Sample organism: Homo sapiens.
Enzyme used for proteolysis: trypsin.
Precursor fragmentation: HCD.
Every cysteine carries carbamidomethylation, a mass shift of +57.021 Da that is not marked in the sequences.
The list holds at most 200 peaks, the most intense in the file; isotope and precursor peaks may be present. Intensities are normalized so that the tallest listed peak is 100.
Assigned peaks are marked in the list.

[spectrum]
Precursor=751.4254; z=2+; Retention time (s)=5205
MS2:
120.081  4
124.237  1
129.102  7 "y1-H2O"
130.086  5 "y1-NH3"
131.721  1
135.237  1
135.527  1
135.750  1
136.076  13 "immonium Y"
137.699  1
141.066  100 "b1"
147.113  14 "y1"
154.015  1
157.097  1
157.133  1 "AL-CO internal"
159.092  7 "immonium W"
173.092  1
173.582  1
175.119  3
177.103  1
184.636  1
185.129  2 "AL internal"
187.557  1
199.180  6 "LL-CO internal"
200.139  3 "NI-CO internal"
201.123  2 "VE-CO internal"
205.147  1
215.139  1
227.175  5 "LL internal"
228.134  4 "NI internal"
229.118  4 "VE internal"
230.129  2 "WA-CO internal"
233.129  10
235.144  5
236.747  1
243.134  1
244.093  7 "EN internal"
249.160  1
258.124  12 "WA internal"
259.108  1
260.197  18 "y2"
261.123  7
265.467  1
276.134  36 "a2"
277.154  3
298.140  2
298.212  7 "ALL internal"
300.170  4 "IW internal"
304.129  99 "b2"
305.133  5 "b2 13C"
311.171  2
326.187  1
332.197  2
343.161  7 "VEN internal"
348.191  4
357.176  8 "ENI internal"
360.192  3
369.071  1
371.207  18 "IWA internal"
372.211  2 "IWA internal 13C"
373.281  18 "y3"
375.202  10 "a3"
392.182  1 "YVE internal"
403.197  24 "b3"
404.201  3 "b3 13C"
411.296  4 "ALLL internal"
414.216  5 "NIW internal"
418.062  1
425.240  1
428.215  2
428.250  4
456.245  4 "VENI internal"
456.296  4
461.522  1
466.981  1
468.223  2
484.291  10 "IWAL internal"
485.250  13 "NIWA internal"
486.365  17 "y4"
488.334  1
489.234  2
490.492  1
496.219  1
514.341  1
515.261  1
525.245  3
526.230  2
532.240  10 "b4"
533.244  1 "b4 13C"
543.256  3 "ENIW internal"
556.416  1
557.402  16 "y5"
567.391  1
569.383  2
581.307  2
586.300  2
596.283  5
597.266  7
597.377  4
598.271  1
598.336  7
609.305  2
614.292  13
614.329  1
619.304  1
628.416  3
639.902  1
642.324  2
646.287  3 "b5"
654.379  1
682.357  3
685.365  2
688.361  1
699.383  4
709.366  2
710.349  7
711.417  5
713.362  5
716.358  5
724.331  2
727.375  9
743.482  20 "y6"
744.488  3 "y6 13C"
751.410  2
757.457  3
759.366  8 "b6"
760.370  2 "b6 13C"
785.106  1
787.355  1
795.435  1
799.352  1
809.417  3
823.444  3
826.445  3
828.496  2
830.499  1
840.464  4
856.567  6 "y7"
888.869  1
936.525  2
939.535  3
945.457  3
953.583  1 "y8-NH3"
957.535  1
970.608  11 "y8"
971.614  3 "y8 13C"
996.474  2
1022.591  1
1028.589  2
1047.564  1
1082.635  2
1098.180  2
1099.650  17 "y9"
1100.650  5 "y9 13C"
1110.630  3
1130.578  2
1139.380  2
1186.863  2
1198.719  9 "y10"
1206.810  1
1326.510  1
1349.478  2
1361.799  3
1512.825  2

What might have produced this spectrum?
[Carbamyl]-PYVENIWALLLK, almost certain

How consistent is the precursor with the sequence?
The theoretical value, m/z 751.4243, yields a relative error of +1.5 ppm.

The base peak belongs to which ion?
You are looking at b1 at m/z 141.066, which corresponds to the first residue (P), charge 1+.